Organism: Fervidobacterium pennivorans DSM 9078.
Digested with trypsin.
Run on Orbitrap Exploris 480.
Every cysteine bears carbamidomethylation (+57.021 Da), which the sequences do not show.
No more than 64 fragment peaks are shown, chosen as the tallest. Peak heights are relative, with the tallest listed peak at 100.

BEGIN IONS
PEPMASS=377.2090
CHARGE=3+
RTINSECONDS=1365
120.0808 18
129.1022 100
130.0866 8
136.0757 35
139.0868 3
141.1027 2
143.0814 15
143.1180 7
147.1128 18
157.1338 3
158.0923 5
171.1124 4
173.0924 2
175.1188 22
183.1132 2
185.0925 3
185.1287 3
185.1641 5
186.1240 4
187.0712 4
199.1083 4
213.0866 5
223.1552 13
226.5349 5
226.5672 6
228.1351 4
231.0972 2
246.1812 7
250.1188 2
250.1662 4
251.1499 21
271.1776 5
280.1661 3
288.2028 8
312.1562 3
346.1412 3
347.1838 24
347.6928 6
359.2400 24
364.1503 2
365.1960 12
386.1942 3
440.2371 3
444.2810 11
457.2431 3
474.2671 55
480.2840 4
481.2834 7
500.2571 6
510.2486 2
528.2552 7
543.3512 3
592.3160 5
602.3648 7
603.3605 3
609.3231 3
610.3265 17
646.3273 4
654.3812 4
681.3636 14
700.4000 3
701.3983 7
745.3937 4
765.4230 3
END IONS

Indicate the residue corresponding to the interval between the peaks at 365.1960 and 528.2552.
The spacing of 163.0592 matches tyrosine (Y), whose residue mass is 163.0633.

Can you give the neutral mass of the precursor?
With 1.00728 as the proton mass, (m/z − 1.00728) × 3 = 1128.605 Da.

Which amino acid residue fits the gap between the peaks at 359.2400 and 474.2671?
The gap comes to 115.0271. The residue that fits is aspartate (D), residue mass 115.0269.

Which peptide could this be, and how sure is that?
HLNYKDALR
ID confidence: 99%

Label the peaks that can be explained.
y4 at 474.2671; immonium Y at 136.0757; b3-H2O at 347.1838; y3 at 359.2400; y1 at 175.1188; b2 at 251.1499; a2 at 223.1552; b3 at 365.1960; y2 at 288.2028; y5 at 602.3648; b4 at 528.2552; y2-NH3 at 271.1776; y1-NH3 at 158.0923; int(LN) at 228.1351; int(DA) at 187.0712; int(AL) at 185.1287; y7++ at 440.2371; int(AL-CO) at 157.1338; y6 at 765.4230; y4-NH3 at 457.2431; b6++ at 386.1942; b4-H2O at 510.2486